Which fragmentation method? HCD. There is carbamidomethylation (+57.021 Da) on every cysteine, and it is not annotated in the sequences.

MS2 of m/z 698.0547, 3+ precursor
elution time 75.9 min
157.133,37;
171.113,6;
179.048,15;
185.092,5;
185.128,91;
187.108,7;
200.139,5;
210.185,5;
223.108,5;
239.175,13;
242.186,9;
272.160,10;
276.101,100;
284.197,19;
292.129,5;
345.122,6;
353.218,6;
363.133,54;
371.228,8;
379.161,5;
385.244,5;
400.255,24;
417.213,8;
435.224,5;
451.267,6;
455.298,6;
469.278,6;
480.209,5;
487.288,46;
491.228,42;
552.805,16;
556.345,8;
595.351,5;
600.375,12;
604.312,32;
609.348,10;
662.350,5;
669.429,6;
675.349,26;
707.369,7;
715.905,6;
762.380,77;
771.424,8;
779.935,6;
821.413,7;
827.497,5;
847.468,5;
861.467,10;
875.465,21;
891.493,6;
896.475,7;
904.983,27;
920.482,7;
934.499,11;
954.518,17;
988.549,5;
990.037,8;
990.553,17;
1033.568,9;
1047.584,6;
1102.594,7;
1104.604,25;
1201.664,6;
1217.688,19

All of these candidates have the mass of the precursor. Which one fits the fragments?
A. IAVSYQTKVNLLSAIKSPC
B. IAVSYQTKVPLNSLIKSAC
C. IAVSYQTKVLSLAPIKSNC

(A)
The b and y ions that match come to 27 for A, 15 for B and 15 for C.

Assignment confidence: confident, 99%
Peak labels: 157.13: a(2)+, 171.11: internal AV, 179.05: y(1)+, 185.09: internal SP, 185.13: b(2)+, 187.11: internal VS, 242.19: internal IK, 272.16: internal LSA, 276.10: y(2)+, 284.20: b(3)+, 292.13: internal YQ, 345.12: y(3)-H2O+, 353.22: b(4)-H2O+, 363.13: y(3)+, 371.23: b(4)+, 379.16: internal SYQ, 385.24: internal LLSA, 400.26: internal SAIK, 455.30: internal KVNL, 480.21: internal SYQT, 491.23: y(4)+, 552.81: b(10)++, 604.31: y(5)+, 609.35: b(11)++, 662.35: b(6)+, 675.35: y(6)+, 715.91: y(13)++, 762.38: y(7)+, 771.42: y(14)-NH3++, 779.94: y(14)++, 861.47: y(15)++, 875.47: y(8)+, 891.49: b(8)+, 896.48: y(16)-NH3++, 904.98: y(16)++, 954.52: y(17)++, 988.55: y(9)+, 990.04: y(18)++, 990.55: b(9)+, 1102.59: y(10)+, 1104.60: b(10)+, 1201.66: y(11)+, 1217.69: b(11)+